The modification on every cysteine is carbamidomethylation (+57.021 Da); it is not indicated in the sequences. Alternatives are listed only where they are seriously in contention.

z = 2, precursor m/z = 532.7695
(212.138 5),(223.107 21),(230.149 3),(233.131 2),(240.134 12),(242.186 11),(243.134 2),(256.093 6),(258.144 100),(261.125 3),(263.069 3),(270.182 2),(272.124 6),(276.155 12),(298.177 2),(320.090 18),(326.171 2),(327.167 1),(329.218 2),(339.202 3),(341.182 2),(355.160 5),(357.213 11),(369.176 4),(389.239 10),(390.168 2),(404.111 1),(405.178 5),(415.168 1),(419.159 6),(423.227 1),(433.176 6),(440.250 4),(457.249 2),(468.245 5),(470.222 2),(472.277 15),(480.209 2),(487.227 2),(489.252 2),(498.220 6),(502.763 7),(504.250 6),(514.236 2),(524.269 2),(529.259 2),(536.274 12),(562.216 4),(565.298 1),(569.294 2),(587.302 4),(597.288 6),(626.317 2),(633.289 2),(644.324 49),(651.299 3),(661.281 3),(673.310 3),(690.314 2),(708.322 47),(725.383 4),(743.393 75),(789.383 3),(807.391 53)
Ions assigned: 230.149: a(2), 233.131: internal M(ox)L-28, 240.134: b(2)-18, 242.186: internal K(ac)V-28, 243.134: internal LE, 258.144: b(2), 261.125: internal M(ox)L, 263.069: internal DM(ox), 270.182: internal K(ac)V, 272.124: internal VGD, 276.155: y(2), 320.090: internal GDM(ox), 329.218: a(3), 339.202: b(3)-18, 357.213: b(3), 389.239: y(3), 390.168: internal M(ox)LE, 419.159: internal VGDM(ox), 433.176: internal GDM(ox)L, 472.277: y(4)-64, 489.252: y(8)^2, 529.259: b(5), 536.274: y(4), 587.302: y(5)-64, 633.289: y(5)-18, 644.324: y(6)-64, 651.299: y(5), 690.314: y(6)-18, 708.322: y(6), 725.383: b(7)-64, 743.393: y(7)-64, 789.383: b(7), 807.391: y(7)
ID: SK(ac)VGDM(ox)LEK
Chance of being right: 98%
Calculated mass: 1063.5220 Da | Explained intensity: 81% | Bond coverage: 7 of 8 | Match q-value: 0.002 | Species: Homo sapiens | Neutral mass: 1063.524 Da | Residues the ladder does not order: E8-K9

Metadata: In terms of species, the sample is from Homo sapiens. Experimental condition: strain: HepG2; material: cells; health: hepatoblastoma; genotype: wild type; extract: lysine acetylation peptide enrichment (pan anti-Kac). Protein digestion was performed with trypsin. How were the spectra acquired? On Q Exactive HF, using HCD.